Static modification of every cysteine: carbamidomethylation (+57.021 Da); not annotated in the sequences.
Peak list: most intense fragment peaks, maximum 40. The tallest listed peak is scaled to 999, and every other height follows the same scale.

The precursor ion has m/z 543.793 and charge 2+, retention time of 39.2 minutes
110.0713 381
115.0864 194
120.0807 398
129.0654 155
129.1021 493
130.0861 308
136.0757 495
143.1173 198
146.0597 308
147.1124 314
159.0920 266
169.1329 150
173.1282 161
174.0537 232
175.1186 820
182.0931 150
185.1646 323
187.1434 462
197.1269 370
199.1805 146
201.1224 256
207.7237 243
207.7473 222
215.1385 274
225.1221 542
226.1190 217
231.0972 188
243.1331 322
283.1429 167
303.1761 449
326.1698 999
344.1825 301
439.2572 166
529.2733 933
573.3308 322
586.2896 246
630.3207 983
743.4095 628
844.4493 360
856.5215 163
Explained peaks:
m/z 175.1186: y_1
m/z 215.1385: a_2
m/z 225.1221: b_2-H2O
m/z 243.1331: b_2
m/z 303.1761: y_2
m/z 326.1698: b_3-H2O
m/z 344.1825: b_3
m/z 439.2572: b_4-H2O
m/z 529.2733: y_4
m/z 630.3207: y_5
m/z 743.4095: y_6
m/z 844.4493: y_7
Leading candidate: (+42.01)-SLTLTPEQR - almost certain
Elemental formula: C46H79N13O17
Theoretical neutral mass: 1085.5717 Da
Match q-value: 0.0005
Precursor neutral mass: 1085.571 Da

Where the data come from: Proteins were proteolysed with trypsin. How were the spectra acquired? On Q Exactive, using HCD.